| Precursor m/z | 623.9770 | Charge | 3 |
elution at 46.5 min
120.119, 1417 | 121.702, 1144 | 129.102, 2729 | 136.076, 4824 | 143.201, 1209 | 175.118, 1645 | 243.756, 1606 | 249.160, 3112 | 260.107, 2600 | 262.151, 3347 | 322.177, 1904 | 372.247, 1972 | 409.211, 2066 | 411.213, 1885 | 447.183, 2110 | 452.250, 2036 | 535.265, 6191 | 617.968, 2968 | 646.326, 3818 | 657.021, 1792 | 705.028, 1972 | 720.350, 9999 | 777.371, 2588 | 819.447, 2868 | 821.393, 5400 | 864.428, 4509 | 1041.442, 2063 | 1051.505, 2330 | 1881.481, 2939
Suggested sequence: YLKLWDTETGQC(cam)ISR
Assignment confidence: 0.90
Modified residues: carbamidomethylation on C12
Chemical formula: C82H128N22O26S
Precursor error: +0.0 ppm
Matched intensity: 50%
Bond coverage: 6 of 14
Organism: Homo sapiens
Stretches of unproven order: Y1-D6, T7-E8, G10-Q11, C12-I13
What each peak is:
720.350: y6+
535.265: y4+
821.393: y7+
136.076: immonium Y
262.151: y2+
249.160: a2+
617.968: parent-H2O+++
819.447: b6+
1051.505: y9+
175.118: y1+

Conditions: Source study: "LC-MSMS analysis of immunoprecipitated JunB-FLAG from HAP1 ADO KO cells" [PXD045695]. Species: Homo sapiens. Sample details: strain: HAP1; material: cells; genotype: ADO knockout, transfected with JUNB-FLAG plasmid; health: chronic myelogenous leukemia derived cell line; treatment: non-targeting control siRNA; dose: 25 nM siRNA; medium: IMDM; extract: JUNB-FLAG immunoprecipitation (Flag-Trap), Arg-C digest. Measured on Orbitrap Eclipse (HCD).